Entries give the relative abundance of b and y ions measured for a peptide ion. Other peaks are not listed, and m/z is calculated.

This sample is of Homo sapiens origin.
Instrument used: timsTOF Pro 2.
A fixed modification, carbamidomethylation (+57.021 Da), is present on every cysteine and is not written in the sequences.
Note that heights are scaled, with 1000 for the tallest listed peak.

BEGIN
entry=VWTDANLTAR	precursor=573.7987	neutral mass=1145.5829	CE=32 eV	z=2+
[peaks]
286.155,"648" b2
573.267,"230" b5
574.331,"356" y5
645.368,"726" y6
760.395,"404" y7
861.442,"1000" y8
901.441,"339" b8
1047.522,"422" y9
END

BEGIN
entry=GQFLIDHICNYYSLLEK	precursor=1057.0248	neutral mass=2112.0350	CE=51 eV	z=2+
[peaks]
276.155,"724" y2
333.156,"1000" b3
446.240,"537" b4
589.356,"171" y5
674.351,"797" b6
811.410,"398" b7
924.494,"569" b8
1029.525,"528" y8
1554.726,"73" y12
END

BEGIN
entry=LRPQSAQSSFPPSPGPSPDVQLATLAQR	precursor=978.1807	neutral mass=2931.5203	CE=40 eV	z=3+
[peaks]
495.304,"471" b4
551.786,"534" b10 2+
600.312,"197" b11 2+
606.341,"548" y11 2+
659.383,"394" y6
692.354,"635" b13 2+
698.383,"659" y13 2+
726.894,"457" y14 2+
740.881,"510" b14 2+
775.420,"558" y15 2+
781.432,"284" b7
861.434,"697" b17 2+
867.463,"692" y17 2+
900.526,"457" y8
915.989,"1000" y18 2+
955.496,"240" b9
999.595,"596" y9
1102.564,"846" b10
1137.579,"125" b22 2+
1211.674,"231" y11
1383.702,"154" b13
1452.781,"240" y14
END

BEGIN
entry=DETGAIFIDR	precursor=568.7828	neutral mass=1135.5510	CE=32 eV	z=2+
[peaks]
245.077,"715" b2
290.146,"570" y2
403.146,"533" b4
403.230,"448" y3
474.183,"402" b5
550.298,"715" y4
587.267,"430" b6
663.382,"1000" y5
734.420,"397" y6
791.441,"411" y7
892.489,"159" y8
END

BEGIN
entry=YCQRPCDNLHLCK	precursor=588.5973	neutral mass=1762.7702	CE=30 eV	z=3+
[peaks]
304.634,"459" b4 2+
307.143,"168" y2
324.101,"311" b2
420.228,"1000" y3
490.689,"154" b7 2+
530.239,"25" y8 2+
547.711,"258" b8 2+
557.286,"456" y4
578.766,"349" y9 2+
604.253,"236" b9 2+
608.261,"261" b4
656.816,"561" y10 2+
670.370,"113" y5
672.782,"250" b10 2+
720.845,"830" y11 2+
729.324,"459" b11 2+
784.413,"428" y6
800.861,"868" y12 2+
899.440,"104" y7
980.371,"280" b7
1059.471,"162" y8
1094.414,"154" b8
1156.524,"74" y9
1207.498,"261" b9
END

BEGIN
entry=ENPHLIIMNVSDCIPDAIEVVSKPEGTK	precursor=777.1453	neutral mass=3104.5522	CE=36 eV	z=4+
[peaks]
305.182,"417" y3
409.232,"574" b7 2+
434.225,"529" y4
478.204,"363" b4
531.277,"556" y5
531.774,"605" b9 2+
581.308,"332" b10 2+
591.289,"314" b5
659.372,"556" y6
682.337,"973" b12 2+
704.373,"529" b6
735.396,"520" y14 2+
746.404,"951" y7
762.353,"435" b13 2+
791.938,"242" y15 2+
817.457,"1000" b7
845.473,"529" y8
944.541,"453" y9
948.497,"475" b8
972.983,"287" y18 2+
1062.540,"489" b9
1073.584,"108" y10
1161.609,"345" b10
1363.667,"148" b12
1469.785,"552" y14
1523.698,"215" b13
END

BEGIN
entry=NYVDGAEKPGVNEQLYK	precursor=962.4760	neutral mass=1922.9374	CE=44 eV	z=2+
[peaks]
377.182,"453" b3
423.260,"444" y3
492.209,"582" b4
551.319,"1000" y4
680.361,"409" y5
749.310,"293" b7
794.404,"216" y6
1047.547,"241" y9
END

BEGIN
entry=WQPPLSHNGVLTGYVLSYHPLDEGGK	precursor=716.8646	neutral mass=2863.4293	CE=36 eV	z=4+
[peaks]
261.156,"604" y3
315.145,"691" b2
505.225,"638" y5
509.251,"1000" b4
558.783,"60" b10 2+
608.304,"584" y11 2+
715.362,"564" y7
739.370,"517" y13 2+
767.880,"893" y14 2+
852.421,"665" y8
874.946,"302" y16 2+
1075.545,"121" b19 2+
1102.516,"483" y10
1178.600,"450" y22 2+
1215.600,"302" y11
1314.669,"275" y12
END

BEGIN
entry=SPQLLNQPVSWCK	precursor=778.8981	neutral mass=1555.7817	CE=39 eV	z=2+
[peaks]
307.143,"463" y2
313.151,"500" b3
426.235,"639" b4
493.223,"278" y3
539.319,"486" b5
580.255,"685" y4
653.362,"486" b6
679.323,"412" y5
776.376,"1000" y6
781.420,"746" b7
904.435,"417" y7
977.541,"398" b9
1018.477,"741" y8
1131.562,"310" y9
1244.646,"255" y10
1372.704,"162" y11
END

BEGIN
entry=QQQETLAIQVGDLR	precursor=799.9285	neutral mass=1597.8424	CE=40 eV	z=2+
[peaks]
460.251,"976" y4
514.226,"808" b4
559.320,"1000" y5
615.273,"600" b5
687.378,"488" y6
799.394,"312" b7
800.462,"760" y7
871.500,"736" y8
984.584,"488" y9
1085.631,"416" y10
1342.733,"272" y12
END

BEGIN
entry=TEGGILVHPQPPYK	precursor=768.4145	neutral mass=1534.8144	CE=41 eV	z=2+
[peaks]
288.119,"512" b3
310.176,"417" y2
345.140,"444" b4
407.229,"481" y3
458.225,"303" b5
504.282,"1000" y4
571.309,"441" b6
632.340,"290" y5
670.377,"306" b7
729.393,"34" y6
807.436,"209" b8
866.452,"344" y7
904.489,"266" b9
965.520,"306" y8
1078.604,"344" y9
1191.688,"145" y10
1305.731,"259" y12
END

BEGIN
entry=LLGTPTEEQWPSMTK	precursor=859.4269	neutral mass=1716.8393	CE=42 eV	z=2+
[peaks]
227.175,"822" b2
379.201,"357" y3
385.245,"526" b4
466.233,"479" y4
482.297,"854" b5
563.286,"1000" y5
712.388,"408" b7
749.365,"211" y6
841.430,"193" b8
877.424,"357" y7
1135.509,"652" y9
1236.557,"352" y10
1333.609,"455" y11
1604.762,"465" y14
END

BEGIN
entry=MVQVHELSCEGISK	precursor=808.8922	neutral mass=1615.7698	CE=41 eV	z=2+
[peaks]
231.116,"611" b2
347.229,"611" y3
359.175,"788" b3
404.250,"677" y4
458.243,"455" b4
533.293,"722" y5
595.302,"439" b5
693.324,"510" y6
724.345,"409" b6
780.356,"1000" y7
837.429,"520" b7
893.440,"303" y8
924.461,"429" b8
1022.482,"737" y9
1084.491,"247" b9
1159.541,"596" y10
1213.534,"157" b10
1258.610,"308" y11
1270.555,"247" b11
1383.640,"258" b12
1386.668,"51" y12
END

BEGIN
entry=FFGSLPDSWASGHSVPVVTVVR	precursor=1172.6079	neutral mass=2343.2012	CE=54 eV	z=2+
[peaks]
474.303,"633" y4
573.372,"1000" y5
764.361,"473" b7
769.493,"874" y7
868.561,"793" y8
955.594,"187" y9
1236.706,"626" y12
1493.822,"874" y14
1575.723,"547" b15
END